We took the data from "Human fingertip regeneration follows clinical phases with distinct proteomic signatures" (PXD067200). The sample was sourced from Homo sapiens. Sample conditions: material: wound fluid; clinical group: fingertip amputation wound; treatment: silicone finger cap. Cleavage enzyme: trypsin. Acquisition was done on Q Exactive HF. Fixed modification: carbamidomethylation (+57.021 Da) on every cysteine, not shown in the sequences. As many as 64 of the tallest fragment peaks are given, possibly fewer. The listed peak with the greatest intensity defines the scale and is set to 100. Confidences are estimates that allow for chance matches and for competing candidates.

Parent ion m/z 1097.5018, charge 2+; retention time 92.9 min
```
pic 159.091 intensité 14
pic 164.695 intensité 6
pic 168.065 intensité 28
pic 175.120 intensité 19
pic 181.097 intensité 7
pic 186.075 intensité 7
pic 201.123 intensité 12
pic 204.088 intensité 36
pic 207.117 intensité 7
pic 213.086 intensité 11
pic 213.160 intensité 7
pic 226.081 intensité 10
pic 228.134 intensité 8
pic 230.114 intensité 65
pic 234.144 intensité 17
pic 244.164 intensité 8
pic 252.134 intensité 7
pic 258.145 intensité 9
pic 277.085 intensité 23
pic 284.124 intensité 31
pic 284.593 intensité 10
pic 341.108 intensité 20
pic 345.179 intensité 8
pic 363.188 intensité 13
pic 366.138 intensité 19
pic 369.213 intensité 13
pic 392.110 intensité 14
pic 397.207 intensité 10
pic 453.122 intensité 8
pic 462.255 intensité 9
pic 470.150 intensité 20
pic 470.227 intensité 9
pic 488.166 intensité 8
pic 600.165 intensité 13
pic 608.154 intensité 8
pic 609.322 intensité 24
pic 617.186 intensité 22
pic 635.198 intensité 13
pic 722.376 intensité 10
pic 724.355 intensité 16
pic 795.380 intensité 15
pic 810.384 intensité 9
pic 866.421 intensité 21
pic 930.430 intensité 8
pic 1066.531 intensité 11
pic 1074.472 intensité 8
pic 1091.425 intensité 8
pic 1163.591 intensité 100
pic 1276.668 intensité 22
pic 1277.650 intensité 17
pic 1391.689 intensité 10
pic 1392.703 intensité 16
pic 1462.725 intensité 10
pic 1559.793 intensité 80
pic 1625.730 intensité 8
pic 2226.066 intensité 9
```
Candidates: {"ENDEM[+15.9949]PADLPSLAADFVESK": "99%"}
Modifications: oxidation on M5
Chemical formula: C93H144N22O37S
Calculated mass: 2192.9783 Da
Error: +4.9 ppm
Cleavages seen: 14 of 19
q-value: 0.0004
Protein: Albumin (ALB, P02768)
Precursor neutral mass: 2192.989 Da
Cleavage: one end was not made by the enzyme
Stretches of unproven order: E1-E4, S11-L12, S19-K20
Identified fragments:
mz,ion
234.144,y2
363.188,y3
462.255,y4
609.322,y5
724.355,y6
795.380,y7
866.421,y8
1066.531,y10
1163.591,y11
1276.668,y12
1391.689,y13
1462.725,y14
1559.793,y15
488.166,b4
635.198,b5
345.179,y3-H2O
226.081,b2-H2O
341.108,b3-H2O
470.150,b4-H2O
617.186,b5-H2O
201.123,int. SL
277.085,int. EM[+15.9949]
284.124,int. PAD
369.213,int. PSLA
392.110,int. DEM[+15.9949]
397.207,int. PADL
1392.703,y13 13C